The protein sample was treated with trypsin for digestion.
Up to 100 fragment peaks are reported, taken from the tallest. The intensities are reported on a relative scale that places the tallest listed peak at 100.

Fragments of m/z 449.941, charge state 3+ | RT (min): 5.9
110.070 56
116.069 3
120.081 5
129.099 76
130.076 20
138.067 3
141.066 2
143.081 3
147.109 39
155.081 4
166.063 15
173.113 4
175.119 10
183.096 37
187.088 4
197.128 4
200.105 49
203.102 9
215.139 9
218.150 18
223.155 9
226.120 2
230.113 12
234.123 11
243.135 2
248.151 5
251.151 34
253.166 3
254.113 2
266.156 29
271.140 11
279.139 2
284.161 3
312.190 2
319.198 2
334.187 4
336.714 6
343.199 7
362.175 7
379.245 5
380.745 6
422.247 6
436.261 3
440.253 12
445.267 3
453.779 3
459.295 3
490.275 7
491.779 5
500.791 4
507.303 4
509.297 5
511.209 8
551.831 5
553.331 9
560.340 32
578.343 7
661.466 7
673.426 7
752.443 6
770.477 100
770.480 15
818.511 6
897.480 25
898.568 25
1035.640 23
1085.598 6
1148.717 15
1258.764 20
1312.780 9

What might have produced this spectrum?
AQIHKPITQIAK
Estimated confidence: 99%

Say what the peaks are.
218.15 = y2; 459.30 = y4; 560.34 = y5; 673.43 = y6; 770.48 = y7; 898.57 = y8; 1035.64 = y9; 1148.72 = y10; 200.11 = b2; 578.34 = b5; 445.27 = b8 2+; 509.30 = b9 2+; 1258.76 = y11-H2O; 436.26 = b8-H2O 2+; 500.79 = b9-NH3 2+; 197.13 = IT-H2O internal; 215.14 = IT internal; 223.16 = IH-CO internal; 230.11 = TQ internal; 251.15 = IH internal; 343.20 = ITQ internal; 379.25 = IHK internal; 440.25 = PITQ internal; 507.30 = QIHK internal; 110.07 = imm(H)

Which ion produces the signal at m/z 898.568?
At m/z 898.568: y8, corresponding to the last 8 residues (KPITQIAK), charge 1+.

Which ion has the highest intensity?
The ion observed at m/z 770.477 is y7. It represents the last 7 residues (PITQIAK), charge 1+.

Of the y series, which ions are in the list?
y2, y4, y5, y6, y7, y8, y9 and y10.